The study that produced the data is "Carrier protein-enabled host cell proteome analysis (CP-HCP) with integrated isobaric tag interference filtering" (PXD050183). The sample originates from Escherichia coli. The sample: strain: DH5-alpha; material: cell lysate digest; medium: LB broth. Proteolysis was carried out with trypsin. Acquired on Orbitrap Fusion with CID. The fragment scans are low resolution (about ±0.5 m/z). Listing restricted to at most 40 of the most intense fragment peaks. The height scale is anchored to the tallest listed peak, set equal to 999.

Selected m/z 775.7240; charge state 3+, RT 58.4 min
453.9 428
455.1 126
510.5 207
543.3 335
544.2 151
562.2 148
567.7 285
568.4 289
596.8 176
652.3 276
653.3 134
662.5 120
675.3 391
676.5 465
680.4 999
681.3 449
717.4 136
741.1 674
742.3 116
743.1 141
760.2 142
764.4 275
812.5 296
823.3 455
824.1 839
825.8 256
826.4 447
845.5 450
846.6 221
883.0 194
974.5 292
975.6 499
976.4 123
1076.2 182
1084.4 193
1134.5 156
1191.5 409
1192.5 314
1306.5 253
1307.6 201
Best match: [TMT6plex]-EALHPEIDGC[Carbamidomethyl]EGILNAMAR
Confidence: near certain
Modified residues: a TMT 6/10/11-plex tag on the N-terminus and carbamidomethylation on C10 | Chemical formula: C95[13C]4H162N27[15N]O32S2 | Calculated mass: 2324.1456 Da | Matched intensity: 63% | Bonds covered: 10 of 18 | Protein's organism: Escherichia coli
Matched peaks: {"y5": 562.2, "y6": 675.3, "y8": 845.5, "y9": 974.5, "y11": 1191.5, "y12": 1306.5, "y15(2+)": 823.3, "b3": 543.3, "b4": 680.4, "b6(2+)": 453.9, "b7(2+)": 510.5, "b10(2+)": 676.5, "b11(2+)": 741.1, "b13(2+)": 826.4, "b18(2+)": 1076.2, "y10(2+) or b8(2+)": 567.7, "y10 or b8": 1134.5, "b4+i": 681.3, "y8+i": 846.6, "y11+i": 1192.5, "y12+i": 1307.6}